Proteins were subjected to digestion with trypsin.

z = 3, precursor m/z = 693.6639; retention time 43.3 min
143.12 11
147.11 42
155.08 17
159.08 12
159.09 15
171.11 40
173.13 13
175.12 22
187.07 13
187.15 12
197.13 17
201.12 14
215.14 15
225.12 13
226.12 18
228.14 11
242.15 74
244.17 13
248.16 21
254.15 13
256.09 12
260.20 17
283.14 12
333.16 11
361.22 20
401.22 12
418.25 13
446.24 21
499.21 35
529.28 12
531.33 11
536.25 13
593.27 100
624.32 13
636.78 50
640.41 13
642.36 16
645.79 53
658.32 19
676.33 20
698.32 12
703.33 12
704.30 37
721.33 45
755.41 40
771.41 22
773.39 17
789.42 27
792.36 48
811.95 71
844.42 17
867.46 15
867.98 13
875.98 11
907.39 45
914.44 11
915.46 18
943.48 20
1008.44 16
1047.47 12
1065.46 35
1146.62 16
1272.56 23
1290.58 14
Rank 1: IGAFGLTEPGAGTDAQGC(+57.02)QTK
Match probability: 0.99
Formula: C87H139N25O32S | Precursor error: -1.9 ppm | Share of listed intensity explained: 65% | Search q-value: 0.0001 | Stretches of unproven order: I1-G2, F4-G5, L6-E8, P9-G10, C18-Q19
Assignments:
m/z 147.11: y1
m/z 248.16: y2
m/z 536.25: y4
m/z 593.27: y5
m/z 721.33: y6
m/z 792.36: y7
m/z 907.39: y8
m/z 1008.44: y9
m/z 1065.46: y10
m/z 1290.58: y13
m/z 645.79: y13++
m/z 171.11: b2
m/z 242.15: b3
m/z 446.24: b5
m/z 789.42: b8
m/z 943.48: b10
m/z 703.33: y6-H2O
m/z 704.30: y6-NH3
m/z 1272.56: y13-H2O
m/z 636.78: y13-H2O++
m/z 642.36: b7-H2O
m/z 771.41: b8-H2O
m/z 143.12: a2
m/z 418.25: a5
m/z 155.08: internal PG
m/z 159.08: internal GT
m/z 187.07: internal DA
m/z 187.15: internal LT-CO
m/z 197.13: internal LT-H2O
m/z 215.14: internal LT
m/z 226.12: internal PGA
m/z 283.14: internal PGAG
m/z 333.16: internal GAFG
m/z 499.21: internal PGAGTD